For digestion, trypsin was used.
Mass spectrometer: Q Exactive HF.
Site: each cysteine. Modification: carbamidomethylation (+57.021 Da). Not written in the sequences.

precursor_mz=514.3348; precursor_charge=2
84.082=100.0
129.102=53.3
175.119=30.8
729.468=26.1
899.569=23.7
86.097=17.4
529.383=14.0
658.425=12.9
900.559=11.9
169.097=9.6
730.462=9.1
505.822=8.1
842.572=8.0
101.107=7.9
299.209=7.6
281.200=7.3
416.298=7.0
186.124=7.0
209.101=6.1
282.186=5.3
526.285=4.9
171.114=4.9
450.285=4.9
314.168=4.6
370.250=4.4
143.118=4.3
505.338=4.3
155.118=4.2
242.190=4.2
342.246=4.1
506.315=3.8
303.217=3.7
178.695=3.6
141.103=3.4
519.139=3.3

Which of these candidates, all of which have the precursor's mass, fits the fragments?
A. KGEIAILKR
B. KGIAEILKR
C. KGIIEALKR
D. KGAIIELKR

Answer: B

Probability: 0.99
Labelled peaks:
m/z 84.082: immonium K-NH3
m/z 86.097: immonium L/I
m/z 101.107: a1
m/z 143.118: internal GI-CO
m/z 169.097: b2-NH3
m/z 171.114: internal GI
m/z 175.119: y1
m/z 186.124: b2
m/z 281.200: b3-H2O
m/z 282.186: b3-NH3
m/z 299.209: b3
m/z 303.217: y2
m/z 370.250: b4
m/z 416.298: y3
m/z 450.285: y8++
m/z 505.822: p-NH3++
m/z 529.383: y4
m/z 658.425: y5
m/z 729.468: y6
m/z 899.569: y8